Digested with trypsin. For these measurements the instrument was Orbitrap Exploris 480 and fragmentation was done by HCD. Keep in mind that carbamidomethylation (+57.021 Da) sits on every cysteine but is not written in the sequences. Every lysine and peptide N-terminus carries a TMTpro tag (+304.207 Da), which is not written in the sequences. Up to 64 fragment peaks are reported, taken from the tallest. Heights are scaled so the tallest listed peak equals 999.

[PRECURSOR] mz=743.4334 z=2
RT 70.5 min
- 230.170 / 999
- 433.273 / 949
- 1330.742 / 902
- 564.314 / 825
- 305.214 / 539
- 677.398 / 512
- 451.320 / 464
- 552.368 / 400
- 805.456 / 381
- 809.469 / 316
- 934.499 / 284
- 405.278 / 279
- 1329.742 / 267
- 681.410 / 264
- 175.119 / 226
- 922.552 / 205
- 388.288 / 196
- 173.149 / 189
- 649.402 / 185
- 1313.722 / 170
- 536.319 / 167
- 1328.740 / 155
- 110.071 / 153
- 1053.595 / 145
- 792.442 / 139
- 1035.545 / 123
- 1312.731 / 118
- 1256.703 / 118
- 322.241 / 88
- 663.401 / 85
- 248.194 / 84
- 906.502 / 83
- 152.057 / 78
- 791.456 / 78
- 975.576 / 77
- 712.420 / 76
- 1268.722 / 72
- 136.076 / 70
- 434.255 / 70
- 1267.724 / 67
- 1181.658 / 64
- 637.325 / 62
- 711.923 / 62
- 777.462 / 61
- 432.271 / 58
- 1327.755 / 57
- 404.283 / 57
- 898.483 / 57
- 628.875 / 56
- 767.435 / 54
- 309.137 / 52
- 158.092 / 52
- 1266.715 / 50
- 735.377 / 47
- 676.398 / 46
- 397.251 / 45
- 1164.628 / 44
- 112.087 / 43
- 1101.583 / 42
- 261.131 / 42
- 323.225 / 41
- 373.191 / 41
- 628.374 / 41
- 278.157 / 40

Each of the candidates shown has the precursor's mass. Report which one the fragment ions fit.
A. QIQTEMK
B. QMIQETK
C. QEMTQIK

Result: B, QMIQETK. Counting the matched b and y ions gives 4 for A, 12 for B and 4 for C.

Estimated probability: 0.99
Identified fragments: 451.32 is y1+, 552.37 is y2+, 681.41 is y3+, 809.47 is y4+, 922.55 is y5+, 1053.60 is y6+, 433.27 is b1+, 564.31 is b2+, 677.40 is b3+, 805.46 is b4+, 934.50 is b5+, 1035.55 is b6+, 663.40 is y3-H2O+, 791.46 is y4-H2O+, 792.44 is y4-NH3+, 405.28 is a1+, 536.32 is a2+, 649.40 is a3+, 777.46 is a4+, 906.50 is a5+, 373.19 is internal-MIQ, 305.21 is intact tag